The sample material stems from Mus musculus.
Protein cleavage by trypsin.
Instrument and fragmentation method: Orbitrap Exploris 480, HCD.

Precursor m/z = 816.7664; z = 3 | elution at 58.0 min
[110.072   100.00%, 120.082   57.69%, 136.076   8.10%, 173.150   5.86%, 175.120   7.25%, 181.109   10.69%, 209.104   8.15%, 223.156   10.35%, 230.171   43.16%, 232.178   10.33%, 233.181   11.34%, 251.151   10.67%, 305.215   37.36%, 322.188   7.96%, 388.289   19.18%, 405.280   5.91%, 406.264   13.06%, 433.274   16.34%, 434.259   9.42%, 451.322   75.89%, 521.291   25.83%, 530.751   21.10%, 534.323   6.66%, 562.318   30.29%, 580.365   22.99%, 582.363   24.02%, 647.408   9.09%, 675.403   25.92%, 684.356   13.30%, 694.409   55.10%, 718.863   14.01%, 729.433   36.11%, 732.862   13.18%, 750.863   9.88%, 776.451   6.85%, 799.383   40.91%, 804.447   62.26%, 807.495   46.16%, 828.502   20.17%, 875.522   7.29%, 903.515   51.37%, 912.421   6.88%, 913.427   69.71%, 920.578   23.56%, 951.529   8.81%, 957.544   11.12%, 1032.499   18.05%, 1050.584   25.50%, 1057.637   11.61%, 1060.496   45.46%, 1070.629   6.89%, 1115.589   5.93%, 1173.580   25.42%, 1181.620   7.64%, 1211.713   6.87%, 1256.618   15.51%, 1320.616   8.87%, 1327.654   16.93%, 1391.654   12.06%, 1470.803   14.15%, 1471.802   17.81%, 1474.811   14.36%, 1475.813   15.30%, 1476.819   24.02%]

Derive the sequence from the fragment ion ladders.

Precursor record: m/z 816.7664 | charge 3+ | neutral mass 2447.277 Da.

y series from the C-terminal end, starting value H2O + H+ (19.018):
y1 451.322: +432.304 = K(+304.21)
y2 580.365: +129.043 = E
y3 694.409: +114.044 = N
y4 807.495: +113.086 = L/I
y5 920.578: +113.083 = L/I
y6 1057.637: +137.059 = H
From the last y ion to the whole peptide (MH+): 1390.65 = a gap that this step does not resolve

Reading from the N-terminal end, the b series starts at a proton (1.007):
b1 406.264: +405.257 = T with the terminal +304.21
b2 521.291: +115.027 = D
b3 684.356: +163.065 = Y
b4 799.383: +115.027 = D
b5 913.427: +114.044 = N
b6 1060.496: +147.069 = F
b7 1173.580: +113.084 = L/I
b8 1320.616: +147.036 = M(+15.99)
b9 1391.654: +71.038 = A

The spectrum is assigned to [+304.2071]-TDYDNFLM[+15.9949]AHLINEK[+304.2071], calculated mass 2447.265 Da. Telling L from I takes more than these masses.

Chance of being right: 99%
Labelled peaks: 110.072 immonium H, 451.322 y1, 913.427 b5, 120.082 immonium F, 694.409 y3, 807.495 y4, 1060.496 b6, 799.383 b4, 305.215 whole tag, 521.291 b2, 1173.580 b7, 920.578 y5, 580.365 y2, 1032.499 a6, 1327.654 b9-CH4SO, 1256.618 b8-CH4SO, 684.356 b3, 406.264 b1, 1391.654 b9, 1057.637 y6, 181.109 int. AH-CO, 251.151 int. HL, 223.156 int. HL-CO, 1320.616 b8, 209.104 int. AH, 136.076 immonium Y, 322.188 int. AHL, 1211.713 y8-CH4SO